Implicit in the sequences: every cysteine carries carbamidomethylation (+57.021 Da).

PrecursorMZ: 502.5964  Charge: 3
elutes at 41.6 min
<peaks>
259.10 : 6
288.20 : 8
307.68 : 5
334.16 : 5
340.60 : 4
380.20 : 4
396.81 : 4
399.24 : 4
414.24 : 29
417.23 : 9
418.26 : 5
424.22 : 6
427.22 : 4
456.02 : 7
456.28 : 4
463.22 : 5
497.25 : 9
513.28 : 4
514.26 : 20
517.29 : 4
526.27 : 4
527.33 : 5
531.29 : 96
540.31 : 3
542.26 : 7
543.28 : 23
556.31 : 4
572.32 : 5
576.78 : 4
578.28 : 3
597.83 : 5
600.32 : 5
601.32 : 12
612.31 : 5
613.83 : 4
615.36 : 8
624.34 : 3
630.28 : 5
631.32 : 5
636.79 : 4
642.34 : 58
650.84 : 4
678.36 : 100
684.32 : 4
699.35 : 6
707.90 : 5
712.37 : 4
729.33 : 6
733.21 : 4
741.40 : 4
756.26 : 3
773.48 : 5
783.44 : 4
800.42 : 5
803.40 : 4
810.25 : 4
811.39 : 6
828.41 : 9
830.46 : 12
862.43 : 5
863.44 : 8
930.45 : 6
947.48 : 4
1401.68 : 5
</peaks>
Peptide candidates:
1) DIKGEVWFNELR (near certain, 99%)
Bond coverage: 6 of 11; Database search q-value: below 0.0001; Protein: Protein involved in gliding motility SprA (SAMN05444388_101261, A0A1M5G5I4); Protein's organism: Flavobacterium johnsoniae; Observed mass: 1504.767 Da; Order not fixed by the main ion series: D1-G4, N9-E10, L11-R12
Annotation: y2+ = 288.20; y3-H2O+ = 399.24; b4+ = 414.24; y4-H2O+ = 513.28; y4-NH3+ = 514.26; y4+ = 531.29; b5+ = 543.28; b6-H2O+ = 624.34; b6+ = 642.34; y5+ = 678.36; b7-NH3+ = 811.39; b7+ = 828.41

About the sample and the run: The specimen is from Flavobacterium johnsoniae. Peptides were generated by digestion with trypsin. Instrument | timsTOF Pro.